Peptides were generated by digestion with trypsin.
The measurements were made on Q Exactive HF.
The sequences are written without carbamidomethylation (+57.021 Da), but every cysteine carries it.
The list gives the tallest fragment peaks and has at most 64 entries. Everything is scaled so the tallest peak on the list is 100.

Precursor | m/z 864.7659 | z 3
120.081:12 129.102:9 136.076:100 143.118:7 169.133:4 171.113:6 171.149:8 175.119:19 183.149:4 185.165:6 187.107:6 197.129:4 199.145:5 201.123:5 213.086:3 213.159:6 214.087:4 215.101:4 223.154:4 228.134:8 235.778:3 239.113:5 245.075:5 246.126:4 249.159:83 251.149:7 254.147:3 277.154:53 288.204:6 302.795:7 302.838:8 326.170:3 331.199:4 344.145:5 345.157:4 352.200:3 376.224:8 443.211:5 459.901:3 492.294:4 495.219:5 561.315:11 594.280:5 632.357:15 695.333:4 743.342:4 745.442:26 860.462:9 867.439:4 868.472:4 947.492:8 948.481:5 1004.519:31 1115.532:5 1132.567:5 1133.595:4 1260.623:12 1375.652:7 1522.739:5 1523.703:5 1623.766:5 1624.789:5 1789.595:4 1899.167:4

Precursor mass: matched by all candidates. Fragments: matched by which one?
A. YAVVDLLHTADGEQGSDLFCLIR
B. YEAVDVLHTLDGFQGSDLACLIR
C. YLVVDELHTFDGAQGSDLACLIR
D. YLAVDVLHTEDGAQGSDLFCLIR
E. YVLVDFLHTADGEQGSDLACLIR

Chosen: C (YLVVDELHTFDGAQGSDLACLIR).

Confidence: very high
Peak assignments: [(175.119, "y1"), (288.204, "y2"), (561.315, "y4"), (632.357, "y5"), (745.442, "y6"), (860.462, "y7"), (947.492, "y8"), (1004.519, "y9"), (1132.567, "y10"), (1260.623, "y12"), (1375.652, "y13"), (1522.739, "y14"), (1623.766, "y15"), (277.154, "b2"), (376.224, "b3"), (695.333, "b12++"), (1115.532, "y10-NH3"), (249.159, "a2"), (171.149, "int(VV-CO)"), (185.165, "int(LV-CO)"), (187.107, "int(VD-CO)"), (199.145, "int(VV)"), (213.159, "int(LV)"), (215.101, "int(VD)"), (223.154, "int(LH-CO)"), (239.113, "int(HT)"), (245.075, "int(DE)"), (251.149, "int(LH)"), (344.145, "int(VDE)"), (345.157, "int(LAC)"), (352.200, "int(LHT)"), (443.211, "int(VVDE)"), (495.219, "int(DELH)"), (120.081, "imm F"), (136.076, "imm Y")]